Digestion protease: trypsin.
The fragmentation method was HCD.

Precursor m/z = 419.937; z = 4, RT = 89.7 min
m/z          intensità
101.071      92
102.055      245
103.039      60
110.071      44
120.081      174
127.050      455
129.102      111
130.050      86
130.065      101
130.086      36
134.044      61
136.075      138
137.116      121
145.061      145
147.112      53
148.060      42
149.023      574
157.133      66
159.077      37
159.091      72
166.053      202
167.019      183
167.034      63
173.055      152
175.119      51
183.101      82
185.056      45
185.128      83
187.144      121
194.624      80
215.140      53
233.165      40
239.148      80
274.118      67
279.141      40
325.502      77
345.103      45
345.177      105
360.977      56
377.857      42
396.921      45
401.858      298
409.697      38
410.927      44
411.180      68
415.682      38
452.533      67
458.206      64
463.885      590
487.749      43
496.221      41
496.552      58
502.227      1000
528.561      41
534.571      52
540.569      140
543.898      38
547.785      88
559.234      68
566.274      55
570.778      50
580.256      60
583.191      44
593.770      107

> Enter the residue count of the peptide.
Number of residues: 13.

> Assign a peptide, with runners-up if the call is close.
GDDWNDREWDRGR
Est. probability: 99%

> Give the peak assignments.
102.055 imm E
130.086 y3(3+)
145.061 a2
159.091 imm W
173.055 b2
175.119 y1
194.624 y3(2+)
325.502 y7(3+)
345.177 y5(2+)
401.858 y9(3+)
409.697 y6(2+)
415.682 prec-NH3(4+)
463.885 y10(3+)
487.749 y7(2+)
502.227 y11(3+)
540.569 y12(3+)
593.770 y9-NH3(2+)

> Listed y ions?
y1, y3, y5, y6, y7, y9, y10, y11 and y12.

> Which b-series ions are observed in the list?
b2.

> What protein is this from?
Serrate RNA effector molecule homolog (SRRT, Q9BXP5), residues 35 to 47.

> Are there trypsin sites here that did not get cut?
Missed cleavages: 2; C-terminal to R7 and R11.